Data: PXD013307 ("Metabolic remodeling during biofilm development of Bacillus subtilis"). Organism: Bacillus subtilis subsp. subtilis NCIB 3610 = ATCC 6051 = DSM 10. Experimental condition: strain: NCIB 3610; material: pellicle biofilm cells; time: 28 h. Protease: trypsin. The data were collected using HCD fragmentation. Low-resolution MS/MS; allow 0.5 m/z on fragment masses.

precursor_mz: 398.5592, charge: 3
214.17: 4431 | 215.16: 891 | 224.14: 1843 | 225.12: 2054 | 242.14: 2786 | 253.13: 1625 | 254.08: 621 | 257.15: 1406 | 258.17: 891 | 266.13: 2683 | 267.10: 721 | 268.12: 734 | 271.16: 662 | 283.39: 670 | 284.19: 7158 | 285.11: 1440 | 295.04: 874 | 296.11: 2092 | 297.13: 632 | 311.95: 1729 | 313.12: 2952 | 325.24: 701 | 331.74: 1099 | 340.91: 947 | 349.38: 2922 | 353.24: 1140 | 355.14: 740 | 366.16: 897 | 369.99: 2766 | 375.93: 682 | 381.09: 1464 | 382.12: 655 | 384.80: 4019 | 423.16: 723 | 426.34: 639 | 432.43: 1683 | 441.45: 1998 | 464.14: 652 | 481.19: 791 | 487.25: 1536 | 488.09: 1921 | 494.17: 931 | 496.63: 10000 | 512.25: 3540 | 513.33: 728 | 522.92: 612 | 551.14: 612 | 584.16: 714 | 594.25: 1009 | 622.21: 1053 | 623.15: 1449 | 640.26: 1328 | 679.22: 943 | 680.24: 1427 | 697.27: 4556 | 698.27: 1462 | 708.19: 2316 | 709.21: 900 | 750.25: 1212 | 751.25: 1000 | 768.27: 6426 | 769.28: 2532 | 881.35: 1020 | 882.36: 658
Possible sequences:
1) AIQLAGQIDHK (99%)
Modifications: none | Chemical formula: C52H88N16O16 | Theoretical neutral mass: 1192.6564 Da | Mass error: -0.5 ppm
Marked peaks: y2 = 284.19, y7 = 768.27, y6 = 697.27, y5^3 = 214.17, y7^2 = 384.80, y4 = 512.25, b3 = 313.12, y6^2 = 349.38, y2-18 = 266.13, y7 iso1 = 769.28, b3-17 = 296.11, y8^2 = 441.45, y3-18 = 381.09, y6 iso1 = 698.27, y6-17 = 680.24, y5 = 640.26, y8 = 881.35, y4-18 = 494.17, y4 iso1 = 513.33, y8 iso1 = 882.36, b4 = 426.34